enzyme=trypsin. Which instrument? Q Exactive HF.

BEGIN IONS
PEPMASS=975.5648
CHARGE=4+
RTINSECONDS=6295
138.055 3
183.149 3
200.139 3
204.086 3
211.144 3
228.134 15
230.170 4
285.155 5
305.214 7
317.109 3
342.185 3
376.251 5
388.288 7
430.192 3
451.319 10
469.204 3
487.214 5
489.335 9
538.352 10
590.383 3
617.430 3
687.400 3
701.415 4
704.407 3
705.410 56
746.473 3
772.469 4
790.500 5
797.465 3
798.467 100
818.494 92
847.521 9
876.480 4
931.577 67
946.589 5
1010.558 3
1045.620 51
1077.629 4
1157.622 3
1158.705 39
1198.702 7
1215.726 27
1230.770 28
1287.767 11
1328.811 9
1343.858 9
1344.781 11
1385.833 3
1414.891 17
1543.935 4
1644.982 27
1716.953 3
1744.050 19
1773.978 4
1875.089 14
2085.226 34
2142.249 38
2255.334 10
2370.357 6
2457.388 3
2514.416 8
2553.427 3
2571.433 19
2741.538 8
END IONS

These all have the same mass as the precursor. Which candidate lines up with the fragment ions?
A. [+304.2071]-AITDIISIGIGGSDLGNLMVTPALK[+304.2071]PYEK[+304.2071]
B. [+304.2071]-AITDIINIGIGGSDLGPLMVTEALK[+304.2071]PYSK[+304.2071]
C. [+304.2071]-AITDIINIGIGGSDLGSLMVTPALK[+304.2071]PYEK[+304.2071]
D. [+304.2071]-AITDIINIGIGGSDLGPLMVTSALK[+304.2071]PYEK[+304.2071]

Option B. Count the b and y ions that match: 8 for A, 31 for B, 20 for C and 25 for D.

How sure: almost certain
Explained peaks: 451.32 (y1), 538.35 (y2), 701.42 (y3), 798.47 (y4), 1230.77 (y5), 1343.86 (y6), 1414.89 (y7), 1543.94 (y8), 772.47 (y8(2+)), 1644.98 (y9), 1744.05 (y10), 1875.09 (y11), 2085.23 (y13), 2142.25 (y14), 2255.33 (y15), 2370.36 (y16), 2457.39 (y17), 2514.42 (y18), 2571.43 (y19), 2741.54 (y21), 376.25 (b1), 489.34 (b2), 590.38 (b3), 705.41 (b4), 818.49 (b5), 931.58 (b6), 1045.62 (b7), 1158.71 (b8), 1215.73 (b9), 1328.81 (b10), 1385.83 (b11), 2553.43 (y19-18), 687.40 (b4-18), 1198.70 (b9-17), 790.50 (a5), 183.15 (internal-PL-28), 200.14 (internal-IN-28), 211.14 (internal-PL), 228.13 (internal-IN), 285.16 (internal-NIG), 317.11 (internal-GGSD), 342.19 (internal-PLM), 617.43 (internal-ALK[+304.2071]), 746.47 (internal-EALK[+304.2071]), 305.21 (tag ion)